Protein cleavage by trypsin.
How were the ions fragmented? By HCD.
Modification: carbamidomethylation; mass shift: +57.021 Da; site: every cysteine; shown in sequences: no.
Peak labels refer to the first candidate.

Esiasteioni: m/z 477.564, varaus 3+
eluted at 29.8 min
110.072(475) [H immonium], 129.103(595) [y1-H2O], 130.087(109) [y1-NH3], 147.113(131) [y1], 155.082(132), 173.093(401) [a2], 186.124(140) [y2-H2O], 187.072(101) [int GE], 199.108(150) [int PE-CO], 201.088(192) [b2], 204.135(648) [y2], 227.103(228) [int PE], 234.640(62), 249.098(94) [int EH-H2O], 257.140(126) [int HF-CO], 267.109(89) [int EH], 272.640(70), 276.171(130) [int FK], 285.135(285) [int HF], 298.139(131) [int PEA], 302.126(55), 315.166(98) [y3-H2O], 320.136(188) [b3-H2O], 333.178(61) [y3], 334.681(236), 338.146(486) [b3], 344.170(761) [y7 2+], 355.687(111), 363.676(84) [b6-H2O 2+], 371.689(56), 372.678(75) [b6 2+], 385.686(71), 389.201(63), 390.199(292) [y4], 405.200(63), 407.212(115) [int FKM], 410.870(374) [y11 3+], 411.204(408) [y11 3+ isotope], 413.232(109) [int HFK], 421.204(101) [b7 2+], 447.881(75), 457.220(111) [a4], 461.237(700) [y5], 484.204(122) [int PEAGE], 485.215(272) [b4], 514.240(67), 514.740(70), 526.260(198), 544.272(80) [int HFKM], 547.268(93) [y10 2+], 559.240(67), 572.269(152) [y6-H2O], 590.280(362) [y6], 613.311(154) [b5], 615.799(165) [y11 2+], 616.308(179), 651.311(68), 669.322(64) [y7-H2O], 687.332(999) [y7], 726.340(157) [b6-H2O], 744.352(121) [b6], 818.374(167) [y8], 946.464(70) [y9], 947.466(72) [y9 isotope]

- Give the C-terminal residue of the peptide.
  K, that is, lysine.

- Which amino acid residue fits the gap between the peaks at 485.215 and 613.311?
  A residue mass of 128.095, that of lysine (K), matches the observed gap of 128.096.

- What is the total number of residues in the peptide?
  Residues: 13.

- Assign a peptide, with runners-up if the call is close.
  - AEHFKMPEAGEGK | very high